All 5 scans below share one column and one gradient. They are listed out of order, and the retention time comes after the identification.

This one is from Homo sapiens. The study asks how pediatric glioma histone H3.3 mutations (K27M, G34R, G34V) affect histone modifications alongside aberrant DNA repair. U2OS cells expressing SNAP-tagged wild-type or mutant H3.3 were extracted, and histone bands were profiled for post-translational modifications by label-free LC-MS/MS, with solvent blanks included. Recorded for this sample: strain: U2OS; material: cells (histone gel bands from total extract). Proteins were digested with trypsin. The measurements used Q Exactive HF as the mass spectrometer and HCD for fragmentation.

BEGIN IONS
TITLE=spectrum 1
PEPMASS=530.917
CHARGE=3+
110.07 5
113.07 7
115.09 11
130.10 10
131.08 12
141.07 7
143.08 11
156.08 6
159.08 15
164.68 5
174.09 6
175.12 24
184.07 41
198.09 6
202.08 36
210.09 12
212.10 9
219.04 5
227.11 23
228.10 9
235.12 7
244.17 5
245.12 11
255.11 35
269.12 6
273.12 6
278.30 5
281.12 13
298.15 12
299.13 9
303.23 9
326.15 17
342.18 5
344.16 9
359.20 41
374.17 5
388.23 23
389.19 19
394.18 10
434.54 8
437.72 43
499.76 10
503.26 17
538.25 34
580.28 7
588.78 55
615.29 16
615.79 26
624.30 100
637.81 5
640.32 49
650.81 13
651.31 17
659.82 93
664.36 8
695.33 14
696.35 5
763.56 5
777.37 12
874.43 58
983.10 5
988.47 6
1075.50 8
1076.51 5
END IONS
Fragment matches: 175.12 = y1+, 388.23 = y3+, 503.26 = y4+, 640.32 = y5+, 777.37 = y6+, 389.19 = y6++, 874.43 = y7+, 437.72 = y7++, 988.47 = y8+, 1075.50 = y9+, 538.25 = y9++, 588.78 = y10++, 624.30 = y11++, 659.82 = y12++, 695.33 = y13++, 202.08 = b3+, 273.12 = b4+, 344.16 = b5+, 615.29 = y11-H2O++, 650.81 = y12-H2O++, 651.31 = y12-NH3++, 184.07 = b3-H2O+, 255.11 = b4-H2O+, 326.15 = b5-H2O+, 174.09 = a3+, 245.12 = a4+, 115.09 = internal-AA-CO, 131.08 = internal-SA-CO, 141.07 = internal-SA-H2O, 143.08 = internal-AA, 159.08 = internal-SA, 212.10 = internal-NP, 235.12 = internal-PH, 281.12 = internal-SNP-H2O, 299.13 = internal-SNP, 110.07 = immonium H
ID: GGSAAATSNPHHDNVR (99%)
RT: 24.6 min

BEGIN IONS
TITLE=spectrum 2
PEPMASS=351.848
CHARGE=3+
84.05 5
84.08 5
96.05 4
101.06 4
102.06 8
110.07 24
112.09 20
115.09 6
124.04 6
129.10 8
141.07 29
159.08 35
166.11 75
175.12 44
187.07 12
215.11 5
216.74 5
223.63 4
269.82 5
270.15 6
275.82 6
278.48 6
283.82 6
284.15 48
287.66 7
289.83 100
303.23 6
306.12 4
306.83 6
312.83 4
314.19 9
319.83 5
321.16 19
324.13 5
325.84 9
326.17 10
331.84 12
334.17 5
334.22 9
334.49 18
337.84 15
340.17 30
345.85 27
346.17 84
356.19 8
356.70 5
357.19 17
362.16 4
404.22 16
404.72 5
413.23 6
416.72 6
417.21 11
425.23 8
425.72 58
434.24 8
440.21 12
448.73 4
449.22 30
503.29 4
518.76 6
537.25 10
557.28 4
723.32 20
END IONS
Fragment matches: 175.12 = y1+, 166.11 = y2++, 223.63 = y3++, 287.66 = y4++, 434.24 = y6++, 289.83 = y6+++, 187.07 = b2+, 324.13 = b3+, 723.32 = b6+, 362.16 = b6++, 440.21 = b7++, 314.19 = y2-NH3+, 215.11 = y3-NH3++, 557.28 = y4-NH3+, 357.19 = y5-NH3++, 425.23 = y6-H2O++, 425.72 = y6-NH3++, 306.12 = b3-H2O+, 159.08 = a2+, 345.85 = parent-H2O+++, 346.17 = parent-NH3+++, 537.25 = internal-HRQD, 84.05 = immonium E-H2O, 102.06 = immonium E, 110.07 = immonium H, 112.09 = immonium R-NH3
ID: GEHRQDRR (99%)
RT: 21.6 min

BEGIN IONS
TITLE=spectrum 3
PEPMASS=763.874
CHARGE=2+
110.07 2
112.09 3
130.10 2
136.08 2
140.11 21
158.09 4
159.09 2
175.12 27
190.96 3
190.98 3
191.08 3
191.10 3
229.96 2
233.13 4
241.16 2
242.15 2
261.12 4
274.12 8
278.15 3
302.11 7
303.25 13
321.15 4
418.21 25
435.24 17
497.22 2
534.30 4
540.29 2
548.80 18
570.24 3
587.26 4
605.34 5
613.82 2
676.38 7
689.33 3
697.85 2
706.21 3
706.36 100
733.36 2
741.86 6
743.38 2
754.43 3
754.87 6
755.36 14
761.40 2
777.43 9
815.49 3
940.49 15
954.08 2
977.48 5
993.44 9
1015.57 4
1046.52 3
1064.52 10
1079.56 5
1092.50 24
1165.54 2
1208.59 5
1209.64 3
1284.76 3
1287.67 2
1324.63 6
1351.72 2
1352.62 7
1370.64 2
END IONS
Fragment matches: 175.12 = y1+, 435.24 = y3+, 534.30 = y4+, 605.34 = y5+, 676.38 = y6+, 777.43 = y7+, 940.49 = y8+, 548.80 = y9++, 706.36 = y11++, 302.11 = b2+, 587.26 = b4+, 993.44 = b8+, 497.22 = b8++, 1092.50 = b9+, 1352.62 = b11+, 158.09 = y1-NH3+, 321.15 = y2-NH3+, 418.21 = y3-NH3+, 1079.56 = y9-NH3+, 1208.59 = y10-NH3+, 697.85 = y11-NH3++, 570.24 = b4-NH3+, 274.12 = a2+, 1064.52 = a9+, 1324.63 = a11+, 754.87 = parent-H2O++, 755.36 = parent-NH3++, 233.13 = internal-PY-CO, 242.15 = internal-AAV, 261.12 = internal-PY, 112.09 = immonium R-NH3, 136.08 = immonium Y, 159.09 = immonium W
ID: DWERYTAAVPYR (99%)
RT: 50.2 min

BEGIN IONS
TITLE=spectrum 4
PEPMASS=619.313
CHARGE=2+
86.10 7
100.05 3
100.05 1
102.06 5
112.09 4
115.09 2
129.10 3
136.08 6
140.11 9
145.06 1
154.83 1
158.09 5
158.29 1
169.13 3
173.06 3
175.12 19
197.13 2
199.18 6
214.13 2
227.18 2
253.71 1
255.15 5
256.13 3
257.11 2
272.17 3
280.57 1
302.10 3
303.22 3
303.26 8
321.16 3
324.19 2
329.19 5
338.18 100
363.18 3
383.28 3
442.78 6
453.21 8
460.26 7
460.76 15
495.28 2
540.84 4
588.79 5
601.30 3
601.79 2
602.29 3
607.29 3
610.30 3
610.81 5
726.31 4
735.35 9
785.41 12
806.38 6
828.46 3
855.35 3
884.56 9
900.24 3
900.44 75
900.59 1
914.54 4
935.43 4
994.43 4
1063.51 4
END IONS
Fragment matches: 175.12 = y1+, 338.18 = y2+, 453.21 = y3+, 726.31 = y6+, 855.35 = y7+, 227.18 = b2+, 383.28 = b3+, 785.41 = b7+, 900.44 = b8+, 1063.51 = b9+, 158.09 = y1-NH3+, 321.16 = y2-NH3+, 994.43 = y8-NH3+, 199.18 = a2+, 610.81 = parent-NH3++, 86.10 = immonium L/I, 102.06 = immonium E, 112.09 = immonium R-NH3, 136.08 = immonium Y
ID: LIRETGDDYR (99%)
Probable co-eluting peptide: DGEEAGAYDGPR, charge 2, m/z 618.76; its peaks: 173.06 = b2+, 272.17 = y2+, 302.10 = b3+, 329.19 = y3+, 607.29 = y5+, 735.35 = y7+, 806.38 = y8+, 935.43 = y9+
RT: 33.3 min

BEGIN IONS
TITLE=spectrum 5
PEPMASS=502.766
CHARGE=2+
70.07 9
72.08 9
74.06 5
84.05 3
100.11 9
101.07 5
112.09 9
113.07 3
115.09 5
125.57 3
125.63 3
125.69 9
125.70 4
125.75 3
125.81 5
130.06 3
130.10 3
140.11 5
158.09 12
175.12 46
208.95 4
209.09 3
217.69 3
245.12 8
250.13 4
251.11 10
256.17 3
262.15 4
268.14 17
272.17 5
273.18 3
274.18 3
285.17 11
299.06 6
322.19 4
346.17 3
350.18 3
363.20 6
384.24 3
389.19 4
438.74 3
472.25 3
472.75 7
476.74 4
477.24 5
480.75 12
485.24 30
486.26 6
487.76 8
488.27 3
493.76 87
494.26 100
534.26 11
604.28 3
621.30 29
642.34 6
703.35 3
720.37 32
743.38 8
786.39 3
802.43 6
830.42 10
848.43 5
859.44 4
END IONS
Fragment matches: 175.12 = y1+, 262.15 = y2+, 363.20 = y3+, 477.24 = y4+, 534.26 = y5+, 621.30 = y6+, 720.37 = y7+, 438.74 = y8++, 285.17 = b2+, 384.24 = b3+, 642.34 = b6+, 743.38 = b7+, 830.42 = b8+, 158.09 = y1-NH3+, 245.12 = y2-NH3+, 346.17 = y3-NH3+, 604.28 = y6-NH3+, 703.35 = y7-NH3+, 859.44 = y8-NH3+, 268.14 = b2-NH3+, 101.07 = a1+, 493.76 = parent-H2O++, 494.26 = parent-NH3++, 72.08 = immonium V, 74.06 = immonium T, 84.05 = immonium Q-NH3, 112.09 = immonium R-NH3
ID: QRVSGNTSR (99%)
RT: 22.1 min